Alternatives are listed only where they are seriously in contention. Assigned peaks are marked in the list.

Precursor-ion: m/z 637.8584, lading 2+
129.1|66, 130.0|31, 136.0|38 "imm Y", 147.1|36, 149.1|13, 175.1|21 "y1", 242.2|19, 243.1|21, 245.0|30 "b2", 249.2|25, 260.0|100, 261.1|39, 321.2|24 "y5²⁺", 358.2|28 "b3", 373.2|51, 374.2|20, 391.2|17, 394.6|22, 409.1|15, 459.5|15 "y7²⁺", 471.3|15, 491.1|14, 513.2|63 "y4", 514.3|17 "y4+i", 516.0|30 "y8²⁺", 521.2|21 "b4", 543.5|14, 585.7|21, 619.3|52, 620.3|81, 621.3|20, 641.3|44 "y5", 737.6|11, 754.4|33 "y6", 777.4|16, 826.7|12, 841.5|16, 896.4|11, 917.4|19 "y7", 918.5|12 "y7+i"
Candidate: EDLYIKPIQR
Match probability: 50%
Alternative assignments: EDLYLKPIQR (prob. 50%)
Precursor neutral mass: 1273.702 Da

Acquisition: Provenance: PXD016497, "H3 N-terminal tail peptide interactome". The sample comes from Xenopus laevis. Sample conditions: material: egg extract; extract: biotinylated H3.3 N-terminal tail peptide pull-down, streptavidin beads. The proteins were cleaved with trypsin. Spectra from Orbitrap Fusion, fragmentation method HCD. Fragment masses are of low resolution, good to about 0.5 m/z.